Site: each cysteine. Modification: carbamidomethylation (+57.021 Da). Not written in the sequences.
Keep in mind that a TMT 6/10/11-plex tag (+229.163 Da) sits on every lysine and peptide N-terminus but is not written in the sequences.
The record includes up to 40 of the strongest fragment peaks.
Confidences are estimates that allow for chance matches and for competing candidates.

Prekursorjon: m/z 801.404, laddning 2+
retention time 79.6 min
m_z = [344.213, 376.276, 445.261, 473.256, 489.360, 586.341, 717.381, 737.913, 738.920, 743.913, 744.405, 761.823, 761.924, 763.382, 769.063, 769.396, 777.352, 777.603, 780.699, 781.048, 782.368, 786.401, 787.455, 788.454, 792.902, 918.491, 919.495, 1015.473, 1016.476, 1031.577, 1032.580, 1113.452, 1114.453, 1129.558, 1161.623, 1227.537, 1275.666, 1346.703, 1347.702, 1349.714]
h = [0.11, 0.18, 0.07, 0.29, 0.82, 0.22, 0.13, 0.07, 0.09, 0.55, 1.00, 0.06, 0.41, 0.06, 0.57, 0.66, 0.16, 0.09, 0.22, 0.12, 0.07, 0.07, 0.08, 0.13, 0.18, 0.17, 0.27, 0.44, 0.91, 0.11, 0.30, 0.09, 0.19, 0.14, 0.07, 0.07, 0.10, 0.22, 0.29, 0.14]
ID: NELMS(ph)NDLK
Reliability: confident
Monoisotopic mass: 1600.7938 Da
Matched intensity: 39%
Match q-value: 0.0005
Protein match: Chloroquine resistance marker protein (PF3D7_1343800, C0H5G6)
Protein positions: 3799-3807
Species: Plasmodium falciparum
Order taken from the database: S5-D7
Fragment assignments: y_6 1016.48 | y_2 489.36 | b_7-H3PO4 1015.47 | b_2 473.26 | b_3 586.34 | y_1 376.28 | y_6-H3PO4 918.49 | y_7 1129.56 | b_4 717.38 | b_1 344.21 | y_7-H3PO4 1031.58 | b_7 1113.45 | y_5-H3PO4 787.46 | a_2 445.26 | b_5-H3PO4 786.40

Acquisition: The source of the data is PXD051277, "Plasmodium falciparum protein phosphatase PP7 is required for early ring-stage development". The biological material was derived from Plasmodium falciparum 3D7. Recorded for this sample: strain: 3D7 DiCre PP7-HA:loxP; material: schizonts (saponin-lysed parasite pellet); medium: RPMI 1640 with Albumax II in human erythrocytes; extract: SMOAC phosphopeptide enrichment, basic reversed-phase fractionation; tmt channels: vehicle (DMSO) vs rapamycin-induced PP7 disruption, 5 each; fraction: fraction 4. Digestion was done with trypsin. Instrument used: Orbitrap Eclipse. Fragmentation used: CID.